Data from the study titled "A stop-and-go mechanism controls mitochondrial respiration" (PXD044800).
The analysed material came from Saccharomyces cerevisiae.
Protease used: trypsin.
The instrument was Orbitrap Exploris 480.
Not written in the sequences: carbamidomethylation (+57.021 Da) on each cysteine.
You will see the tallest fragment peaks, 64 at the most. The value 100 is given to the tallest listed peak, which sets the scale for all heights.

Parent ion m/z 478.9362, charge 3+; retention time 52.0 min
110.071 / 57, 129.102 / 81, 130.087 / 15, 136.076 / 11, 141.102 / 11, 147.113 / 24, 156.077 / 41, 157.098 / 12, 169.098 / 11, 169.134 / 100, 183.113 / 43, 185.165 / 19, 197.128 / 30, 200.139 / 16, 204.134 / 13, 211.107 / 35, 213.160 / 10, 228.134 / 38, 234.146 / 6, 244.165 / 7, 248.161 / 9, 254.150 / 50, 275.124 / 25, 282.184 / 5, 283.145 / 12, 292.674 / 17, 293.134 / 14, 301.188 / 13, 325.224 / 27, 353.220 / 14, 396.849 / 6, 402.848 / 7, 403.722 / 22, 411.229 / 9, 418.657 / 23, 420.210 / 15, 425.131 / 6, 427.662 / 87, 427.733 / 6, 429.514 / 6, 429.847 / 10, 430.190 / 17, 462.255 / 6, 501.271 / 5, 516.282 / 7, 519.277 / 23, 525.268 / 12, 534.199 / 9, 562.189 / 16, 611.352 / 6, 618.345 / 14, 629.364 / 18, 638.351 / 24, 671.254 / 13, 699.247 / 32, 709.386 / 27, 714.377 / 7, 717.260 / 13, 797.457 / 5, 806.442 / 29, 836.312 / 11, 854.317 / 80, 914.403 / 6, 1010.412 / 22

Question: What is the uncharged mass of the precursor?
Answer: M = (m/z − 1.00728) × 3 = 1433.787 Da.

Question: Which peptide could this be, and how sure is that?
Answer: KGKDLSPAINYTK
Certainty: 99%

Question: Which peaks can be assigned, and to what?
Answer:
y1-H2O: 129.10
y1-NH3: 130.09
imm. Y: 136.08
y1: 147.11
b2-NH3: 169.10
y2: 248.16
y7++: 403.72
y3: 411.23
y4: 525.27
b6-H2O: 611.35
b6: 629.36
y5: 638.35
y6: 709.39
b8: 797.46
y7: 806.44

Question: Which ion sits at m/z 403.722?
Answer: It is y7++ at m/z 403.722: the last 7 residues (PAINYTK), charge 2+.

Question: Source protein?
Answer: Cytochrome b-c1 complex subunit 2, mitochondrial (QCR2, P07257), residues 310 to 322.